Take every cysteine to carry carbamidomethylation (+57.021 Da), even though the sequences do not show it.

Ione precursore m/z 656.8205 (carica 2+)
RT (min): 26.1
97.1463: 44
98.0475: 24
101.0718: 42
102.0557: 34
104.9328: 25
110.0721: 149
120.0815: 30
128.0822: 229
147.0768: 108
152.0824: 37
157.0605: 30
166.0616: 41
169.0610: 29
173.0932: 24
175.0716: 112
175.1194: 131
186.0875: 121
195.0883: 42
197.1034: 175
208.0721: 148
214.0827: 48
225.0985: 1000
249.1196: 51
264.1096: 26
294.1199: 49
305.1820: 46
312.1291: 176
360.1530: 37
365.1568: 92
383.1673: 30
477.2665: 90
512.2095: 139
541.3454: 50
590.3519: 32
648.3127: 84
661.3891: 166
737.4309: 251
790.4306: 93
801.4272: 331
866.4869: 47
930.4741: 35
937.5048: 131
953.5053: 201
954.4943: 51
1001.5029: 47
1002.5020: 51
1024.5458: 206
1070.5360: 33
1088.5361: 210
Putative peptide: SHSAEPLPM(ox)TAR
Estimated probability: 0.90
Modifications: oxidation on M9; Explained intensity: 63%; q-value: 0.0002; Order not fixed by the main ion series: S1-H2, P6-A11
Marked peaks: 225.0985 -> b2 | 801.4272 -> y7 | 737.4309 -> y7-CH4SO | 1088.5361 -> y10 | 1024.5458 -> y10-CH4SO | 312.1291 -> b3 | 197.1034 -> a2 | 110.0721 -> immonium H | 512.2095 -> b5 | 937.5048 -> y9-CH4SO | 175.1194 -> y1 | 365.1568 -> b4-H2O | 648.3127 -> parent-NH3++ | 1002.5020 -> y9 M+1 | 294.1199 -> b3-H2O | 1001.5029 -> y9 | 930.4741 -> y8 | 102.0557 -> immonium E | 1070.5360 -> y10-H2O | 383.1673 -> b4 | 173.0932 -> internal TA
Likely also present: SSGQYEAITASAK, charge 2, m/z 656.82; its peaks: 175.0716 -> b2 | 305.1820 -> y3 | 360.1530 -> b4 | 477.2665 -> y5 | 590.3519 -> y6 | 661.3891 -> y7 | 790.4306 -> y8

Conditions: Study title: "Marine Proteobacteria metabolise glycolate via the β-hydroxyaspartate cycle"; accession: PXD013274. The analysed material came from Paracoccus denitrificans PD1222. Conditions of this sample: strain: PD1222; material: cells; time: mid-exponential phase; extract: SDS lysate, tryptic peptides (SP3). Proteins were digested with trypsin. Recorded on Q Exactive.